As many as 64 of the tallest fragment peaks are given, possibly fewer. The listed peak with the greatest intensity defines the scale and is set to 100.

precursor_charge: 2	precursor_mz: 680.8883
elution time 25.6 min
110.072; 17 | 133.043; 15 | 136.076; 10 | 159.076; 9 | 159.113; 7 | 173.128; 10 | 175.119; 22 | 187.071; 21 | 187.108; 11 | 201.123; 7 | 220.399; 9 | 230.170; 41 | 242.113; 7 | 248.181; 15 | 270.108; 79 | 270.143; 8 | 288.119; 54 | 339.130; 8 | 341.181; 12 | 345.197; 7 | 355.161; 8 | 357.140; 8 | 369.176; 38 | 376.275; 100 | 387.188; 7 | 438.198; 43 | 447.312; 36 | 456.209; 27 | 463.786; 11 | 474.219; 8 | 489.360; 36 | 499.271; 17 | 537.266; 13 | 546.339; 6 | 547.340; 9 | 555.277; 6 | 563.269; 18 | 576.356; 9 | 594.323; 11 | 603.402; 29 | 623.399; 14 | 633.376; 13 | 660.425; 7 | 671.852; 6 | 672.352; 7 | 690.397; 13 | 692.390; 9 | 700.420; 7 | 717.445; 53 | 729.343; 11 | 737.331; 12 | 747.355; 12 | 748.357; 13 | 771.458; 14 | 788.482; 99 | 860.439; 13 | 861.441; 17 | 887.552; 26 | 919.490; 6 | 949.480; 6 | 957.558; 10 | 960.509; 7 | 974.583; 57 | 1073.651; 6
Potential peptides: {"DATVSVANNLK[TMT6plex]": "99%"}
Modifications: a TMT 6/10/11-plex tag on K11
Theoretical neutral mass: 1359.7561 Da
Matched intensity: 61%
Precursor neutral mass: 1359.762 Da
Residues whose order the peaks leave open: D1-A2
Fragment annotation: 159.076 [a_2] | 159.113 [internal-VS-CO] | 173.128 [internal-TV-CO] | 187.071 [b_2] | 187.108 [internal-VS] | 201.123 [internal-TV] | 230.170 [tag ion] | 270.108 [b_3-H2O] | 288.119 [b_3] | 369.176 [b_4-H2O] | 376.275 [y_1] | 387.188 [b_4] | 456.209 [b_5-H2O] | 474.219 [b_5] | 489.360 [y_2] | 555.277 [b_6-H2O] | 603.402 [y_3] | 700.420 [y_4-NH3] | 717.445 [y_4] | 771.458 [y_5-NH3] | 788.482 [y_5] | 887.552 [y_6] | 957.558 [y_7-NH3] | 974.583 [y_7] | 1073.651 [y_8]

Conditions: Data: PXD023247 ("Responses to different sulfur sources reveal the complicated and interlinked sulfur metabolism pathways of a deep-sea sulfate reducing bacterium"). The sample was sourced from Oceanidesulfovibrio marinus. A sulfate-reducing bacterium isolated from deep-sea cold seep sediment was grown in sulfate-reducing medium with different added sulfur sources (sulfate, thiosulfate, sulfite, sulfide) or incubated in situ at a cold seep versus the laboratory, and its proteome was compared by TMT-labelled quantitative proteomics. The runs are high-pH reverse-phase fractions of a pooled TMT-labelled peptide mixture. Recorded for this sample: run type: fraction series; strain: CS1; material: cells. Cleaved with trypsin. Spectra from Q Exactive Plus, fragmentation method HCD.